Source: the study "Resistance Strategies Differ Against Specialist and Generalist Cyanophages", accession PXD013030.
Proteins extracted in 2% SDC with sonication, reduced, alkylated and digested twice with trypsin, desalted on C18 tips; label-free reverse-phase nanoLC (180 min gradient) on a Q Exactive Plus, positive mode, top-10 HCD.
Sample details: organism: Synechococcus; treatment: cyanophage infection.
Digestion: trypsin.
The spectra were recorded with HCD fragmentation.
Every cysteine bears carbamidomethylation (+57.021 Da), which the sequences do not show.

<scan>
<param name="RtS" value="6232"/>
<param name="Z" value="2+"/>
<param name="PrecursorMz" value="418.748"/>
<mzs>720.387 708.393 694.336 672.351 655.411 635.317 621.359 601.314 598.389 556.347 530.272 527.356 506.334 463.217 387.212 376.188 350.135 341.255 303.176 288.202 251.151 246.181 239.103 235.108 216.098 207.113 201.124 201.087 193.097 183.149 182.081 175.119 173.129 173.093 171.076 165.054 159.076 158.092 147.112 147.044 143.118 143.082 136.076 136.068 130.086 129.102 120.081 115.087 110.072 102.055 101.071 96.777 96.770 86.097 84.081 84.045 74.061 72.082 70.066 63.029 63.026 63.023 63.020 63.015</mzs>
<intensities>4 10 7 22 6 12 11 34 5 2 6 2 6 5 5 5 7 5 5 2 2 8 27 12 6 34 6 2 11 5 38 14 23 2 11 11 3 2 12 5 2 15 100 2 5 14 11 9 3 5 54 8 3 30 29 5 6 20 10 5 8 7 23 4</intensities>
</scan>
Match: KLVVSAGY
Confidence: 0.95
Runners-up: none close
Theoretical neutral mass: 835.4804 Da; Bond coverage: 5 of 7; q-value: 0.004; Observed mass: 835.481 Da; Specificity: one end was not made by the enzyme; Residues whose order the peaks leave open: L2-V3, V4-S5
Interpreted peaks:
imm. V 72.08
imm. K-NH3 84.08
imm. L/I 86.10
imm. Y 136.08
y1 182.08
internal-SAG 216.10
y2 239.10
b3 341.26
b5 527.36
b6 598.39
b7 655.41
y7 708.39